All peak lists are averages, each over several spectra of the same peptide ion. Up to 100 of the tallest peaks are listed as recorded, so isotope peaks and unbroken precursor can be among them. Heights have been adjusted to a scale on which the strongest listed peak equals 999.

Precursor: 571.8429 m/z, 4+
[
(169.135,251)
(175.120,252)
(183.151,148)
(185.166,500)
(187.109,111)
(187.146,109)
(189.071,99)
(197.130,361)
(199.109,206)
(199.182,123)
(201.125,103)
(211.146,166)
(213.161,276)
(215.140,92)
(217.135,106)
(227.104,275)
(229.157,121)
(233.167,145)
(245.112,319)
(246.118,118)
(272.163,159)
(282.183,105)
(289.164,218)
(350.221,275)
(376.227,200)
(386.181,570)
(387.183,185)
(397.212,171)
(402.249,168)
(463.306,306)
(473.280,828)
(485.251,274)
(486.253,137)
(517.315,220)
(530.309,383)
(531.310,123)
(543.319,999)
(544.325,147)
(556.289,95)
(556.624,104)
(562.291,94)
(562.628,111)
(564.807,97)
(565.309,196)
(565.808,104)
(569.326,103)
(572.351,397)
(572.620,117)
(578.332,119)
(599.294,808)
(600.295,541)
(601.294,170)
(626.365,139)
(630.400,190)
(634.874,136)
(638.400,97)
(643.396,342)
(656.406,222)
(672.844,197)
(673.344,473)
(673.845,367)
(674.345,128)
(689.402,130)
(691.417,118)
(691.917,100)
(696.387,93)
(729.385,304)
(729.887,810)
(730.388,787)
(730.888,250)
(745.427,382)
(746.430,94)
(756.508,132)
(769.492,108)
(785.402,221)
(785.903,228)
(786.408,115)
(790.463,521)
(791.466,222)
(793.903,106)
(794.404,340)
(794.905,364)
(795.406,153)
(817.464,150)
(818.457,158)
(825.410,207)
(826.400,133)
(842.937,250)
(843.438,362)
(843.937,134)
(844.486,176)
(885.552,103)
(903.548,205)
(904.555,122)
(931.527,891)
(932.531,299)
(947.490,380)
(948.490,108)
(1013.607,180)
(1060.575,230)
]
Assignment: KLAGNLKQSNTLLIFINQIR
ID confidence: fairly confident
Modified residues: none
Backbone bonds with an ion: 7 of 19
Source protein: Protein RecA (recA, P0A7G6)
Species: Escherichia coli
Residues the ladder does not order: K1-T11, N17-I19
Peak annotations: 790.46 y6, 530.31 y4, 643.40 y5, 175.12 y1, 791.47 y6 M+1, 903.55 y7, 626.37 y5-NH3, 634.87 b12^2+, 531.31 y4 M+1, 904.56 y7 M+1, 578.33 b11^2+, 691.42 b13^2+, 569.33 b11-H2O^2+, 691.92 b13^2+ M+1

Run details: Sample origin: Escherichia coli. Which fragmentation method? HCD.